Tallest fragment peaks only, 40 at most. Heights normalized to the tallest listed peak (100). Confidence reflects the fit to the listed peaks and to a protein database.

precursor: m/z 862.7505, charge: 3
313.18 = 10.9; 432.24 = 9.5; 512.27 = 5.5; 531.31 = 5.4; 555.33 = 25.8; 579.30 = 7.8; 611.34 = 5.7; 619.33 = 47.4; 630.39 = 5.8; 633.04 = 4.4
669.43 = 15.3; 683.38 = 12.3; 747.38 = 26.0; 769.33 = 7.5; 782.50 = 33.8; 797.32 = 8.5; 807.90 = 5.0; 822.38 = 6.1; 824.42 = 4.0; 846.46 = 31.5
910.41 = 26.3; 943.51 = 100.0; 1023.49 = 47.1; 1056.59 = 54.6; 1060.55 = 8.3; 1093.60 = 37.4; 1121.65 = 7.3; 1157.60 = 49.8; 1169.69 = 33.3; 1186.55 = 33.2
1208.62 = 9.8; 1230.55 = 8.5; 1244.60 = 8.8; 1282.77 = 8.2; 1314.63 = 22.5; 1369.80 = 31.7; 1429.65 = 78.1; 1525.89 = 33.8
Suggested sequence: AQEEMAHLLYGADPDVVQPM(ox)TVR
Assignment confidence: 90%
Mods: oxidation on M20 | Molecular formula: C111H176N30O37S2 | Calculated mass: 2585.2254 Da | Precursor mass error: +1.6 ppm | Share of listed intensity explained: 54% | Cleavages seen: 10 of 22 | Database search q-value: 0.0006 | Measured neutral mass: 2585.230 Da | Residues the ladder does not order: A1-H7, G11-A12, D15-V16, P19-R23
Annotated peaks: y5-64 (555.33), y10^2 (579.30), y5 (619.33), y6-64 (683.38), y6 (747.38), a7 (769.33), b7 (797.32), y7 (846.46), b8 (910.41), b9 (1023.49), y9 (1060.55), y10-64 (1093.60), y10 (1157.60), b10 (1186.55), b12 (1314.63), b13 (1429.65)
Likely co-fragmented peptide: AKGVSLLLPTDVVVADK (2+, m/z 863.02): y5 (531.31), y6 (630.39), b7 (669.43), y9 (943.51), y10 (1056.59), y11 (1169.69), y12 (1282.77), y13 (1369.80), y15 (1525.89)

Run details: The analysed material came from Arabidopsis thaliana. Sample conditions: strain: Col-0; time: 2.5 weeks growth; medium: soil, 16 hour photoperiod. The sample was digested using trypsin. Spectra from Q Exactive.